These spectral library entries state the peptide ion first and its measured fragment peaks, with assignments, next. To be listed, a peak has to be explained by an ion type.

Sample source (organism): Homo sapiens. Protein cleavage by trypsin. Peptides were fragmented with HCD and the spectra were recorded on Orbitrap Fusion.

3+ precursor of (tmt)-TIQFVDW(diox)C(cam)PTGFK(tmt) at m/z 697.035
120.0808 17 Imm-F
133.0430 8 Imm-C(cam)
171.1129 7 internal PT-CO
199.1079 6 internal PT
215.1026 4 internal VD
230.1702 19 cleaved tag
258.0907 3 internal C(cam)P
331.2179 9 b1
334.1038 3 internal DW(diox)
359.1382 3 internal C(cam)PT
362.1711 5 internal FVD
376.2757 36 y1
379.1070 9 internal W(diox)C(cam)
389.7366 15 y5++
416.3065 3 a2
444.3020 18 b2
460.7466 6 y6-H2O++
469.7516 7 y6++
523.3448 17 y2
544.3655 4 a3
572.3608 58 b3
580.3661 46 y3
663.4034 5 y4-H2O
681.4145 34 y4
702.4039 4 b4-NH3
719.4299 60 b4
760.4571 9 y5-H2O
778.4670 100 y5
790.5051 5 a5
818.4988 30 b5
933.5258 63 b6
938.4977 14 y6
1133.5846 6 b7-H2O
1151.5953 15 b7
1311.6229 4 b8
Confidence: good

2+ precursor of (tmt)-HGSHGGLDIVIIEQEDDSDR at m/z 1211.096
110.0711 17 Imm-H
175.1189 98 y1
195.0876 10 internal HG
230.1702 33 cleaved tag
273.1188 10 y2-NH3
377.1778 87 y3
492.2053 76 y4
601.8284 19 b10++
607.2311 16 y5
620.3455 19 a4
648.3434 31 b4
658.3732 10 b11++
705.3622 12 b5
762.3829 19 b6
847.3027 12 y7-NH3
864.3286 37 y7
875.4709 16 b7
990.4923 100 b8
993.3751 36 y8
1103.5795 24 b9
1106.4590 46 y9
1202.0901 38 p-H2O++
1219.5446 43 y10
1287.7346 12 a11
1315.7284 29 b11
1318.6139 43 y11
1428.8214 27 b12
1431.6975 94 y12
1546.7180 27 y13
1557.8505 16 b13
1716.8312 19 y15
1773.8490 42 y16
1910.9023 20 y17
1929.9771 20 b16
Confidence: firm

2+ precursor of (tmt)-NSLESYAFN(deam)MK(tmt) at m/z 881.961
120.0806 2 Imm-F
136.0754 2 Imm-Y
230.1700 35 cleaved tag
316.2173 2 a1
344.2128 11 b1
376.2755 19 y1
403.2510 5 a2
431.2445 13 b2
507.3162 100 y2
516.3333 5 a3
544.3292 11 b3
605.3178 2 y3-NH3
622.3436 26 y3
645.3787 4 a4
673.3727 25 b4
742.3944 3 b5-H2O
760.4040 14 b5
769.4114 13 y4
840.4489 10 y5
872.9544 8 p-H2O++
873.4489 14 p-NH3++
895.4727 6 a6
905.4582 6 b6-H2O
923.4670 16 b6
966.5093 3 a7
994.5043 24 b7
1003.5136 6 y6
1090.5435 11 y7
1113.5819 4 a8
1141.5736 17 b8
1201.5701 2 y8-H2O
1219.5858 7 y8
1238.5873 2 b9-H2O
1239.5841 3 b9-NH3
1256.5992 54 b9
1332.6721 5 y9
1387.6443 5 b10
1419.7063 5 y10
Confidence: firm